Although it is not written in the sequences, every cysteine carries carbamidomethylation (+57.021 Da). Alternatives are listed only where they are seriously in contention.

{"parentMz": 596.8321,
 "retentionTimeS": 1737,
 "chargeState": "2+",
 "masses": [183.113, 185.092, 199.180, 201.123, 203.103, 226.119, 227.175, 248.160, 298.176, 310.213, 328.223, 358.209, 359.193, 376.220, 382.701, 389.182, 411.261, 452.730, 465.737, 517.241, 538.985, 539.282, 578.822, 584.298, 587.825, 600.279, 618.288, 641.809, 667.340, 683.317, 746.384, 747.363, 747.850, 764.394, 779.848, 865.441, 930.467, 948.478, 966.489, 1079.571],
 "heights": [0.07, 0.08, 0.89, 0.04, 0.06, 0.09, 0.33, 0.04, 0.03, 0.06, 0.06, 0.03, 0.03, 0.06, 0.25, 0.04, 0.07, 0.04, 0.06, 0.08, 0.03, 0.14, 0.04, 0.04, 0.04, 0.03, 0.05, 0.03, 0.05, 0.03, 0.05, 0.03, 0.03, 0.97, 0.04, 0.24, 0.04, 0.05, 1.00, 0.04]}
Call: LITTPQYQTK (99%)
Formula: C54H89N13O17
Share of listed intensity explained: 90%
Bonds covered: 8 of 9
Source protein: Hemerythrin-like domain-containing protein (CTHT_0055400, G0SC01)
Protein positions: 48-57
Stretches of unproven order: T9-K10
Identified fragments: 966.49 is y8, 764.39 is y6, 199.18 is a2, 227.18 is b2, 382.70 is y6^2, 865.44 is y7, 539.28 is y4, 226.12 is internal PQ, 517.24 is internal PQYQ, 185.09 is internal TT-H2O, 411.26 is b4-H2O, 376.22 is y3, 328.22 is b3, 203.10 is internal TT, 310.21 is b3-H2O, 618.29 is internal PQYQT, 667.34 is y5, 746.38 is y6-H2O, 948.48 is y8-H2O, 248.16 is y2, 587.83 is parent-H2O^2, 389.18 is internal PQY, 1079.57 is y9, 747.36 is y6-NH3, 358.21 is y3-H2O, 359.19 is y3-NH3

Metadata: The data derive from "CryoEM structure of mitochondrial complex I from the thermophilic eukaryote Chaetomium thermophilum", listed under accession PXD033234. In terms of species, the sample is from Thermochaetoides thermophila. Experimental condition: material: purified mitochondrial complex I. Digestion enzyme: trypsin. Fragmentation: HCD; instrument: Orbitrap Fusion Lumos.